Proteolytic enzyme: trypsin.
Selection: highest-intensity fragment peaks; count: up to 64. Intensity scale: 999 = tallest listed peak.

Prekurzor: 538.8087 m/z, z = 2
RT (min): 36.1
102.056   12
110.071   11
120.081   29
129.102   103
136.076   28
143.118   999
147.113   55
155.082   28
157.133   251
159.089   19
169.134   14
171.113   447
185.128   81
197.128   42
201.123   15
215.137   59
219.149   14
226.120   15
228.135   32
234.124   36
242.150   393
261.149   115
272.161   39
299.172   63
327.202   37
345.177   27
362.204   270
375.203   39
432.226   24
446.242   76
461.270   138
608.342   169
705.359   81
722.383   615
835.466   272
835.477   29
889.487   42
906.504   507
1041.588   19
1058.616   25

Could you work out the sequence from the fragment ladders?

At charge 2+, a precursor m/z of 538.8087 gives a neutral mass of 1075.603 Da.

y ladder from the C-terminus, baseline water + proton = 19.018:
y1 147.113: +128.095 = K
y3 362.204: +215.091 = a mass that would fit N + T, or Q + S
y4 461.270: +99.066 = V
y5 608.342: +147.072 = F
y6 722.383: +114.041 = N
y7 835.466: +113.083 = L/I
y8 906.504: +71.038 = A
Remainder from the last y ion to MH+: 170.11 = a mass that would fit A + V, or G + L/I

b-ion ladder, read starting at the N-terminus, from a single proton (1.007):
b2 171.113: +170.106 = a mass that would fit A + V, or G + L/I
b3 242.150: +71.037 = A

What the steps support is [170.106]ALNFV[215.091]K; they leave the rest open. Leu and Ile weigh the same, so both are written L.

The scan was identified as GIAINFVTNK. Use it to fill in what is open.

- GI: calculated 170.106, observed 170.106
- TN: calculated 215.091, observed 215.091
The peptide's calculated mass is 1075.603 Da.

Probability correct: 0.99
Peak annotations: 120.081 -> F immonium | 129.102 -> y1-H2O | 143.118 -> a2 | 147.113 -> y1 | 157.133 -> int. IA-CO | 171.113 -> b2 | 185.128 -> int. IA | 201.123 -> int. VT | 228.135 -> int. IN | 242.150 -> b3 | 299.172 -> int. AIN | 345.177 -> y3-NH3 | 362.204 -> y3 | 375.203 -> int. INF | 446.242 -> int. AINF | 461.270 -> y4 | 608.342 -> y5 | 705.359 -> y6-NH3 | 722.383 -> y6 | 835.466 -> y7 | 906.504 -> y8